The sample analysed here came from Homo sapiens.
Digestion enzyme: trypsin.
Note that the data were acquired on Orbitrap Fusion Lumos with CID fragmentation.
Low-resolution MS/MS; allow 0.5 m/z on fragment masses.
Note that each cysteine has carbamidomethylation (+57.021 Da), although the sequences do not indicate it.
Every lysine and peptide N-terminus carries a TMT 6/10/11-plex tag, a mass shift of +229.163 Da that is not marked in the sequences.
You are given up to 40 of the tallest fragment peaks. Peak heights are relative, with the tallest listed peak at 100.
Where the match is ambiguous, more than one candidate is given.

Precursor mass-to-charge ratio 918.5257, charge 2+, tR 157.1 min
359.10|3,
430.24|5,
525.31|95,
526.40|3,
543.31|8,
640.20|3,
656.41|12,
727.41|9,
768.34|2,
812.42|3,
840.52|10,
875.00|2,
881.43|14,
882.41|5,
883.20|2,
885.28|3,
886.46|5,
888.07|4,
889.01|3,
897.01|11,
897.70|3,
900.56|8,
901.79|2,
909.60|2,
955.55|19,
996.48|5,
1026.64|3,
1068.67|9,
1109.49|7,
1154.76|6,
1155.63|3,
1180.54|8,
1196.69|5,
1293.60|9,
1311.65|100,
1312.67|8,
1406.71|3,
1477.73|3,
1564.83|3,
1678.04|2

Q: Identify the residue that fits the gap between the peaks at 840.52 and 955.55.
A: The match is aspartate (D): gap 115.03, residue mass 115.03.

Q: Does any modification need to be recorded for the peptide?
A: No, none to report.

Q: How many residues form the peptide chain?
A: 15 residues long.

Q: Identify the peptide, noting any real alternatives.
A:
* EAILALDIQDPGVPR (prob. 0.99)

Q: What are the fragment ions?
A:
m/z 525.31: y5
m/z 640.20: y6
m/z 768.34: y7
m/z 881.43: y8
m/z 996.48: y9
m/z 1109.49: y10
m/z 1180.54: y11
m/z 1293.60: y12
m/z 1406.71: y13
m/z 1477.73: y14
m/z 359.10: b1
m/z 430.24: b2
m/z 543.31: b3
m/z 656.41: b4
m/z 727.41: b5
m/z 840.52: b6
m/z 955.55: b7
m/z 1068.67: b8
m/z 1196.69: b9
m/z 1311.65: b10
m/z 1564.83: b13
m/z 812.42: a6
m/z 909.60: prec-H2O^2
m/z 526.40: y5 M+1
m/z 882.41: y8 M+1
m/z 1312.67: b10 M+1

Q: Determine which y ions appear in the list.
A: y5, y6, y7, y8, y9, y10, y11, y12, y13 and y14.

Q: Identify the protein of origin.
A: Semaphorin-4A (SEMA4A, Q9H3S1), residues 82 to 96.